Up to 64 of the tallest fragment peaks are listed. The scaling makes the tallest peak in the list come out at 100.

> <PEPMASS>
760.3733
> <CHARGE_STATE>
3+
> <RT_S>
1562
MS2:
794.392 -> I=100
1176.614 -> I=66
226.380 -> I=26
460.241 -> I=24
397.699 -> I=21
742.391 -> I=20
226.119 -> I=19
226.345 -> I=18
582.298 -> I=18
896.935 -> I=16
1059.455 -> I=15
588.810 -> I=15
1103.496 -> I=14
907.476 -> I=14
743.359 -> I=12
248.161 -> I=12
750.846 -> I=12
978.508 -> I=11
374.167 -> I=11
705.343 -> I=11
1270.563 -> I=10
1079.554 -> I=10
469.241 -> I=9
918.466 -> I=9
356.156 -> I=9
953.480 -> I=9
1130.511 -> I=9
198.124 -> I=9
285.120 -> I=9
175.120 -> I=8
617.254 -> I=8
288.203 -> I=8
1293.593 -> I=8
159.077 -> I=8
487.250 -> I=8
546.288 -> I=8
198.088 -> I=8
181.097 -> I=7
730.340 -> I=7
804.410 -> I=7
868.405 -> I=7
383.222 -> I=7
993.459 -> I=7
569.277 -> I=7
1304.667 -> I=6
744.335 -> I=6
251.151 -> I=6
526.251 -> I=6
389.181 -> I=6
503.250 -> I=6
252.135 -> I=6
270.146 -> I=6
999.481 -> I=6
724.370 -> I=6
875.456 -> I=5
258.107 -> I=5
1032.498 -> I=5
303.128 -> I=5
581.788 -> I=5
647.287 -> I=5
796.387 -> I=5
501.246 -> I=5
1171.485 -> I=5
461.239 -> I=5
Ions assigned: b2 159.077; y1 175.120; b3-H2O 198.088; int. QP-CO 198.124; int. QP 226.119; int. PTA-H2O 252.135; int. PTA 270.146; b4-H2O 285.120; b4 303.128; b5-H2O 356.156; b5 374.167; y3 383.222; y7-NH3²⁺ 389.181; y7²⁺ 397.699; b6-H2O 469.241; b6 487.250; y5 569.277; y11²⁺ 588.810; b9 730.340; y7 794.392; y17²⁺ 868.405; y18²⁺ 896.935; y8 907.476; y19²⁺ 953.480; y9 978.508; y21²⁺ 1032.498; y10 1079.554; b13 1103.496; y11 1176.614; y12 1304.667
Likeliest peptide: ASGSALGGESSAQPTALPQGEHAR
Assignment confidence: 99%
Mods: none
Elemental formula: C93H151N31O36
Calculated monoisotopic mass: 2278.0938 Da
Mass error: +1.9 ppm
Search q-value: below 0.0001
Protein match: Protein GREB1 (GREB1, Q4ZG55)
Species: Homo sapiens
Stretches of unproven order: A1-S2, G8-E9, S10-A12, P18-Q19, G20-E21, H22-A23

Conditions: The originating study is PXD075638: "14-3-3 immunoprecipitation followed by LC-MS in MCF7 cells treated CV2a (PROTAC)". Organism of origin: Homo sapiens. The proteins had been digested by trypsin. Fragmentation by HCD; spectra measured on Orbitrap Exploris 480.